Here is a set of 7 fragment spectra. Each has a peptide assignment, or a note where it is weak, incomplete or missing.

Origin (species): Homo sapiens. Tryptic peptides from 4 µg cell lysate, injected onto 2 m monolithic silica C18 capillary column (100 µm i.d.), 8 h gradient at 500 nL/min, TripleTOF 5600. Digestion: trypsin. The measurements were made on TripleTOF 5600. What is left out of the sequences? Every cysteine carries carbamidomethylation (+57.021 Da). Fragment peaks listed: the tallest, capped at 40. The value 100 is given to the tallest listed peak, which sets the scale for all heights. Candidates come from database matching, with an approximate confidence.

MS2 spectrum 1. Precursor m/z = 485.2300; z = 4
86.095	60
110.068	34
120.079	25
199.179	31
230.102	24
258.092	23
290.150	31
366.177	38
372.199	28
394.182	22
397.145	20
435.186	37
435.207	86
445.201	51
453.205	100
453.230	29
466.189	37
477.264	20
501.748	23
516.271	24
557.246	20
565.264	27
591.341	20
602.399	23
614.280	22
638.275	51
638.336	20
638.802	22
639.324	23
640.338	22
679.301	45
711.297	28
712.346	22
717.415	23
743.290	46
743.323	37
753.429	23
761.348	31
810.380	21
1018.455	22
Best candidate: HEVSPLPCHAVGPYSCK (confidence 90%)
Chemical formula: C84H128N24O25S2 | Calculated mass: 1936.8924 Da
Ion assignments: 86.095 = immonium L/I | 110.068 = immonium H | 366.177 = b3 | 394.182 = y3 | 453.205 = b4 | 466.189 = PCHA internal | 557.246 = y4 | 638.275 = y11^2 | 810.380 = y7

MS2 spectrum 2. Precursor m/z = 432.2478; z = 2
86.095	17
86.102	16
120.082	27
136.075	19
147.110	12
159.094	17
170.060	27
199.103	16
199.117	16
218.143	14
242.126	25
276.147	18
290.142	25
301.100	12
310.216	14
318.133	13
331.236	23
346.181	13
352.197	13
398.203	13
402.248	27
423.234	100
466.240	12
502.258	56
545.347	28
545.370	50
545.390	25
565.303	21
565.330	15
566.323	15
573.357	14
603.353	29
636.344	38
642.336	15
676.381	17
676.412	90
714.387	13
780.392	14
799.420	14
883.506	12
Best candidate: LYVQVNK (confidence 40%) / WMLTLAK at M+1 (confidence 15%)
More than one peptide fits the precursor and some of the fragments.
Ion assignments for the leading candidate: 86.095 = immonium L/I | 136.075 = immonium Y | 147.110 = y1 | 603.353 = b5

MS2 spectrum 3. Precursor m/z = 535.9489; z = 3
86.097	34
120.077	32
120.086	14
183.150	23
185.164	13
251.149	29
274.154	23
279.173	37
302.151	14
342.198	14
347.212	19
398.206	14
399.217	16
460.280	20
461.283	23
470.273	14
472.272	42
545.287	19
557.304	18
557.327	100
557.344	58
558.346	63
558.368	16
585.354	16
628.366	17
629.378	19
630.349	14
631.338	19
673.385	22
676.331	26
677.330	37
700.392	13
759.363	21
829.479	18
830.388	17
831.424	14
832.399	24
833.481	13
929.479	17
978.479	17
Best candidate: LHFFMPGFAPLTAR at M+1 (confidence 90%)
Chemical formula: C78H113N19O16S | Calculated mass: 1603.8333 Da
Ion assignments: 86.097 = immonium L/I | 251.149 = b2 | 279.173 = y5^2 | 302.151 = PGF internal | 460.280 = y4 | 545.287 = b4 | 557.344 = y5 | 558.346 = y5 13C | 628.366 = y6 | 676.331 = b5 | 677.330 = b5 13C | 830.388 = b7

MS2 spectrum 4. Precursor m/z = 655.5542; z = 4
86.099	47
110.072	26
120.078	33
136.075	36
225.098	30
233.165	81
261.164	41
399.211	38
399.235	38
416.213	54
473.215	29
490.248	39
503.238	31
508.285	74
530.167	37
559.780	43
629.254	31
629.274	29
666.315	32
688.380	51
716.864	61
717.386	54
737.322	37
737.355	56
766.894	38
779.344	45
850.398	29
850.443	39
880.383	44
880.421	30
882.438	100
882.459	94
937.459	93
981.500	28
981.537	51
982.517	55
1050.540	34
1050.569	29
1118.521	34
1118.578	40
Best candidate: LGVEPSDDDCVSVQHVCTIVSFR (confidence 90%)
Chemical formula: C110H175N31O39S2 | Calculated mass: 2618.2105 Da
Ion assignments: 86.099 = immonium L/I | 110.072 = immonium H | 120.078 = immonium F | 416.213 = y10^3 | 508.285 = y4 | 716.864 = y12^2 | 882.459 = y7 | 981.537 = y8 | 1118.578 = y9

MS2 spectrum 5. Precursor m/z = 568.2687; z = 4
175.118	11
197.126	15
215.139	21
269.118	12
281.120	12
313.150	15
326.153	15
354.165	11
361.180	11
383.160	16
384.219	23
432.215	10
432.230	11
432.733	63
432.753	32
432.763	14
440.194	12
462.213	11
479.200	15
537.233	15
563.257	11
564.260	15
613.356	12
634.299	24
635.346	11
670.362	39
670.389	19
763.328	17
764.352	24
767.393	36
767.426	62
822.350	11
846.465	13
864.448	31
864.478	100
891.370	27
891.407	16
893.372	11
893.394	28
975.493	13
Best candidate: GGGGPGGGGPGGGSAGGPSQPPGGGGPGIR (confidence 60%)
Ion assignments: 175.118 = y1 | 313.150 = PSQ internal | 383.160 = b6 | 384.219 = y9^2 | 432.733 = y10^2 | 440.194 = b7 | 479.200 = b8-H2O | 670.362 = y8 | 767.426 = y9 | 822.350 = b13 | 864.478 = y10 | 891.370 = b14-H2O | 975.493 = y11-NH3

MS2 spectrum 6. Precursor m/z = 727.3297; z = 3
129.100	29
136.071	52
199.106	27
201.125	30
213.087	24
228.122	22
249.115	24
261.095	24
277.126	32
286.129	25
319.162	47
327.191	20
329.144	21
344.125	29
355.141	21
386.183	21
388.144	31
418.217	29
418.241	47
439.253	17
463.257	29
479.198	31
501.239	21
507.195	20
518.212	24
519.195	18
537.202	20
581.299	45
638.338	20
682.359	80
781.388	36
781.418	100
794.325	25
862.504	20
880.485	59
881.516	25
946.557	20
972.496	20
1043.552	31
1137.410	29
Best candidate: EFEMWAPDMYVVTYVGDK (confidence 90%)
Chemical formula: C101H142N20O30S2 | Calculated mass: 2178.9642 Da
Ion assignments: 319.162 = y3 | 463.257 = YVVT internal | 507.195 = PDMY internal | 518.212 = EMWA internal | 519.195 = b4-H2O | 537.202 = b4 | 581.299 = y5 | 781.418 = y7 | 794.325 = b6 | 880.485 = y8 | 1043.552 = y9

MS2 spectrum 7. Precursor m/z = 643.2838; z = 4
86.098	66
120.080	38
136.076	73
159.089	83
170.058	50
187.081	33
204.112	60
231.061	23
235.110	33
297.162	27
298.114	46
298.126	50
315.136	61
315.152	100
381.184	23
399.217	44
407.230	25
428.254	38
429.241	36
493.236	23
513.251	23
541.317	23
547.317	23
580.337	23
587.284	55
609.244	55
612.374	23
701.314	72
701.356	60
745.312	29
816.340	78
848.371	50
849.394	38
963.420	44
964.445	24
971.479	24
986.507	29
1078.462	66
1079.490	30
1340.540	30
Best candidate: IGSLGLGTGEDDDYVDDFNSTSHR (confidence 60%)
Ion assignments: 86.098 = immonium L/I | 120.080 = immonium F | 136.076 = immonium Y | 399.217 = y3 | 428.254 = b5 | 580.337 = b7-H2O | 587.284 = y5 | 963.420 = y8 | 1078.462 = y9